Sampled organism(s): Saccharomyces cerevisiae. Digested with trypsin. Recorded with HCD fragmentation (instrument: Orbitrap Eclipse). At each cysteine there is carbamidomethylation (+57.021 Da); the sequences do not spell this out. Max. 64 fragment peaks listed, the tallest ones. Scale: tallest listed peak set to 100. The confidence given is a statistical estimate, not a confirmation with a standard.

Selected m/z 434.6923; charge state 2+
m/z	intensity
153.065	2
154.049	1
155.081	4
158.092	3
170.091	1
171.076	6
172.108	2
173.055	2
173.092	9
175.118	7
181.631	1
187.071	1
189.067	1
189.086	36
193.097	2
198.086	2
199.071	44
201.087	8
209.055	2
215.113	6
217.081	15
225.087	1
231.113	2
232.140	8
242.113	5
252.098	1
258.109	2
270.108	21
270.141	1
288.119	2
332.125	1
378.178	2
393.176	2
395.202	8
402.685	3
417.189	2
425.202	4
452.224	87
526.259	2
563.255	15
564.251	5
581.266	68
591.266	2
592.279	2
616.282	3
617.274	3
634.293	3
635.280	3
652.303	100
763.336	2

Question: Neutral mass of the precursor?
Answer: 867.370 Da, which is the difference m/z − 1.00728 multiplied by 2.

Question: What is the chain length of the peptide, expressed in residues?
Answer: Residues: 8.

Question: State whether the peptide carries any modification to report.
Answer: Modifications to report: none.

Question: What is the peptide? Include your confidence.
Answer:
1. DTAEGYGR | firm

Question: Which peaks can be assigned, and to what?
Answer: 175.118 -> y1, 232.140 -> y2, 395.202 -> y3, 452.224 -> y4, 581.266 -> y5, 652.303 -> y6, 217.081 -> b2, 288.119 -> b3, 158.092 -> y1-NH3, 215.113 -> y2-NH3, 378.178 -> y3-NH3, 563.255 -> y5-H2O, 634.293 -> y6-H2O, 635.280 -> y6-NH3, 199.071 -> b2-H2O, 270.108 -> b3-H2O, 189.086 -> a2, 155.081 -> int(TA-H2O), 173.092 -> int(TA), 187.071 -> int(EG), 201.087 -> int(AE), 258.109 -> int(AEG)

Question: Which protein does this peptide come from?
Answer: Vacuolar aminopeptidase 1 (APE1, P14904), residues 147 to 154.

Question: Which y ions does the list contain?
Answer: y1, y2, y3, y4, y5 and y6.